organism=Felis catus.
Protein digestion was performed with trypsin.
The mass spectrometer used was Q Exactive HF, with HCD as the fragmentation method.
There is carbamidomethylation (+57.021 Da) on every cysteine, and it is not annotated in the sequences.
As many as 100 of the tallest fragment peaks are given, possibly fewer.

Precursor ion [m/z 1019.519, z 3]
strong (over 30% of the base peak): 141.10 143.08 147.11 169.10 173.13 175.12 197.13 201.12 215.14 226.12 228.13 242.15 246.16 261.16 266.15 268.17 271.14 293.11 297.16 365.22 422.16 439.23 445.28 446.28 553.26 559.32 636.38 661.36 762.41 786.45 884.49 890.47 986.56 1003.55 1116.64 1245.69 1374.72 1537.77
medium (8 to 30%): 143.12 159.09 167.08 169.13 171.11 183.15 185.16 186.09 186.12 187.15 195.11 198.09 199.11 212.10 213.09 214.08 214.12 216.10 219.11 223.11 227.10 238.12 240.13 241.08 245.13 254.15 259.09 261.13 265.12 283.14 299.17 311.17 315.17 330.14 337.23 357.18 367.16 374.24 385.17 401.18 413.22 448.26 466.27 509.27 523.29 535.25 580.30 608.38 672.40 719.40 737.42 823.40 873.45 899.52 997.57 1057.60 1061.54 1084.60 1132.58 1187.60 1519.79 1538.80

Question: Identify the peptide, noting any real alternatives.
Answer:
#1 AAQPAPEGTPASLGTAVYEEILQTSQSIAR (prob. 99%)

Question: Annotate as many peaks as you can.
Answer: y1 at 175.12; y2 at 246.16; y4 at 446.28; y6 at 661.36; y7 at 762.41; y8 at 890.47; y9 at 1003.55; y10 at 1116.64; y11 at 1245.69; y12 at 1374.72; y13 at 1537.77; b2 at 143.08; b3 at 271.14; b5 at 439.23; b9 at 823.40; b17 at 1519.79; y8-NH3 at 873.45; int(PAP) at 266.15; int(AQP) at 297.16; int(TPAS) at 357.18; int(PEGT) at 385.17; int(YEE) at 422.16; int(PAPEGT) at 553.26
Probable co-eluting peptide: TVPPAVTGITFLSGGQSEEEASINLNAINK (3+, m/z 1019.87): y1 at 147.11; b2 at 201.12; y2 at 261.16; y3 at 374.24; y4 at 445.28; b5 at 466.27; y5 at 559.32; y6 at 672.40; y7 at 786.45; y10 at 1057.60; b11 at 1084.60